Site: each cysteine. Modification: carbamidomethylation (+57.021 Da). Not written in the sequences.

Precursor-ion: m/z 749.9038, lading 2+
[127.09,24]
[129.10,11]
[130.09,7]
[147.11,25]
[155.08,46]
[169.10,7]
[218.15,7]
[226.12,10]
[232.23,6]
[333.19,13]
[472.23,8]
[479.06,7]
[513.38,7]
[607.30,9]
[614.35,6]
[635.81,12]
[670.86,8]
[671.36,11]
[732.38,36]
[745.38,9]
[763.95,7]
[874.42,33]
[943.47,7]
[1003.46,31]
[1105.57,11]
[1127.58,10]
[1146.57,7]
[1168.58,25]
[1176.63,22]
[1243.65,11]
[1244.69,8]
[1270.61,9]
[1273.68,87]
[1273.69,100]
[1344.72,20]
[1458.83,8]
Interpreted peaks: 127.09 a2, 129.10 y1-H2O, 130.09 y1-NH3, 147.11 y1, 155.08 b2, 169.10 internal-PA, 218.15 y2, 226.12 b3, 614.35 y6, 1168.58 b12, 1176.63 y11, 1273.69 y12, 1344.72 y13
Likeliest peptide: GPAPASTFRPADLAK
Match probability: 99%
Modified residues: none
Molecular formula: C67H107N19O20
Calculated monoisotopic mass: 1497.7940 Da
Error: -0.6 ppm
Explained intensity: 47%
Bond coverage: 7 of 14
Protein: SH3 and multiple ankyrin repeat domains protein 3 (LOC113501644, A0A7E5WDW5)
Taxon: Trichoplusia ni
Measured neutral mass: 1497.793 Da
Residues whose order the peaks leave open: G1-P2, A5-R9, P10-D12

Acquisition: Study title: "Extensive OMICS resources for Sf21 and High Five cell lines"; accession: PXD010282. Organisms in this study: Spodoptera frugiperda and Trichoplusia ni. Recorded for this sample: strain: High Five; material: cells; extract: tryptic peptides, high pH reversed-phase prefractionated; method: MaxQuant Andromeda peak list, HCD FTMS. The peptides result from digestion with trypsin. Where isotope peaks gave a fragment's charge, it was converted to its singly charged m/z.